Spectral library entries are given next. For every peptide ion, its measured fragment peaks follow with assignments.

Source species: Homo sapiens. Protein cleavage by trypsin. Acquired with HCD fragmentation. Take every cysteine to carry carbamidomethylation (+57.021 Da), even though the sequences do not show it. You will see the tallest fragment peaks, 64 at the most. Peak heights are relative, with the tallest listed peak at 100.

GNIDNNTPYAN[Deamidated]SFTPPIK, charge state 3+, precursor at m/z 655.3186
136.076 ; intensité 7 [imm. Y]
147.113 ; intensité 5 [y1+]
172.072 ; intensité 28 [b2+]
186.572 ; intensité 4
201.125 ; intensité 4
233.129 ; intensité 8 [int. PY-CO]
235.107 ; intensité 5 [int. YA]
240.135 ; intensité 7
257.161 ; intensité 6 [a3+]
261.124 ; intensité 4 [int. PY]
262.122 ; intensité 4
308.192 ; intensité 5
326.992 ; intensité 4
357.250 ; intensité 5 [y3+]
454.302 ; intensité 100 [y4+]
548.241 ; intensité 8
555.350 ; intensité 22 [y5+]
618.325 ; intensité 7 [y11++]
623.337 ; intensité 6
702.412 ; intensité 11 [y6+]
712.291 ; intensité 8 [b7-NH3+]
723.333 ; intensité 9
789.454 ; intensité 21 [y7+]
813.357 ; intensité 6
844.681 ; intensité 6
851.443 ; intensité 7
895.797 ; intensité 6
903.475 ; intensité 7
904.480 ; intensité 21 [y8+]
961.504 ; intensité 10
975.523 ; intensité 22 [y9+]
1235.644 ; intensité 11 [y11+]
1236.640 ; intensité 11 [y11+ isotope]
1265.337 ; intensité 6
Estimated confidence: 0.99

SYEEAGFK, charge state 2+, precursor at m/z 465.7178
120.082 ; intensité 4 [imm. F]
129.103 ; intensité 4 [y1-H2O+]
130.087 ; intensité 3 [y1-NH3+]
136.077 ; intensité 18 [imm. Y]
147.114 ; intensité 5 [y1+]
160.077 ; intensité 3
178.087 ; intensité 9
223.109 ; intensité 100 [a2+]
251.104 ; intensité 8 [b2+]
259.094 ; intensité 1 [int. EE]
265.118 ; intensité 2
294.183 ; intensité 5 [y2+]
312.120 ; intensité 3
351.205 ; intensité 10 [y3+]
362.030 ; intensité 1
369.142 ; intensité 4
377.186 ; intensité 1
387.156 ; intensité 2 [int. EEAG]
422.244 ; intensité 15 [y4+]
506.229 ; intensité 1
533.276 ; intensité 4 [y5-H2O+]
551.286 ; intensité 15 [y5+]
662.320 ; intensité 13 [y6-H2O+]
680.330 ; intensité 53 [y6+]
843.394 ; intensité 5 [y7+]
Estimated confidence: 0.99